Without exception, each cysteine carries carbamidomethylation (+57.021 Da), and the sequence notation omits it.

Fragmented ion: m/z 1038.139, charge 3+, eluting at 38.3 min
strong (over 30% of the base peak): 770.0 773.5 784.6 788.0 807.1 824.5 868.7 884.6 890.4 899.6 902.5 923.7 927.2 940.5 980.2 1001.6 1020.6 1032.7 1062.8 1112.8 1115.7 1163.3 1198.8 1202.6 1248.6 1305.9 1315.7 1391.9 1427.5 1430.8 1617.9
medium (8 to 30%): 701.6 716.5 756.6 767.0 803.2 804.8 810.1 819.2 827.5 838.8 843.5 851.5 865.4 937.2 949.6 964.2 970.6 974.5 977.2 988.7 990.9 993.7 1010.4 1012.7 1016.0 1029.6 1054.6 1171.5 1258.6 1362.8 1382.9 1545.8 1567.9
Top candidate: GTTAGDDVATVTASFEHDLSNVEGPAGTTNR plus a sodium ion in place of a proton (+21.982 Da), site not determined
P(correct): 90%
Peaks accounted for:
mz,ion
716.5,y7
773.5,y8
902.5,y9
1001.6,y10
1115.7,y11
1202.6,y12
1315.7,y13
1430.8,y14
1567.9,y15
784.6,y15++
977.2,y18++
1012.7,y19++
1112.8,y21++
1163.3,y22++
1198.8,y23++
1248.6,y24++
1305.9,y25++
1391.9,y27++
1427.5,y28++
1545.8,b16
899.6,b18++
1382.9,y27-H2O++
970.6,b11-H2O

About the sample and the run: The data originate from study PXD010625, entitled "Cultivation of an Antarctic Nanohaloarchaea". Conditions of this sample: run type: fraction series; organism: Candidatus Nanohaloarchaeum antarcticus with Halorubrum lacusprofundi (enrichment co-culture); material: cells (whole cell protein extract); extract: SDS-PAGE gel slice, in-gel trypsin digest; fraction: gel slice 175-315 kDa. Proteins were cut into peptides with trypsin. The instrument was Orbitrap Fusion Lumos. Expect fragment mass errors of up to 0.5 m/z.